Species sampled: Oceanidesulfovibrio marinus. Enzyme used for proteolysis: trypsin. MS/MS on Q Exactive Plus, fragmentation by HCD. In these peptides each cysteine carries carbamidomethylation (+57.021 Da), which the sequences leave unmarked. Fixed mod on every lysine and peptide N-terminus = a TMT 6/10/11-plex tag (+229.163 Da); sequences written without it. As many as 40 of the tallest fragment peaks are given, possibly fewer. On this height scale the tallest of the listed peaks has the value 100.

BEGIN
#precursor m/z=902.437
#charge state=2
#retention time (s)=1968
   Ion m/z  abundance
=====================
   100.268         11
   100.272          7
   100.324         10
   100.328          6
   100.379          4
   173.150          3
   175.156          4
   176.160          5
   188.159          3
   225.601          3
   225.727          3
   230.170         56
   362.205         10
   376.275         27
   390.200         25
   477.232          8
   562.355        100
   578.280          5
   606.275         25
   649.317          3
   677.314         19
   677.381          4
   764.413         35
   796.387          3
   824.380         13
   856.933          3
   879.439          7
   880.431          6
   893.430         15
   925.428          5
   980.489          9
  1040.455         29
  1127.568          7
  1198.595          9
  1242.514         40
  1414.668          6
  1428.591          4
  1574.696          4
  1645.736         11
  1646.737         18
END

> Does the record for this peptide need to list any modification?
No modifications to list.

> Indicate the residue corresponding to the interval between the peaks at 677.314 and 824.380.
The gap is 147.066, which matches phenylalanine (F), residue mass 147.068.

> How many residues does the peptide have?
Residues: 11.

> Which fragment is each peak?
376.275 y1
562.355 y2
677.381 y3
764.413 y4
879.439 y5
980.489 y6
1198.595 y8
1414.668 y10
390.200 b1
477.232 b2
606.275 b3
677.314 b4
824.380 b5
925.428 b6
1040.455 b7
1242.514 b9
1428.591 b10
362.205 a1
578.280 a3
649.317 a4
796.387 a5
893.430 parent-H2O^2
230.170 tag ion

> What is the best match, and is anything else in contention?
1. CSEAFTDSDWK [99%]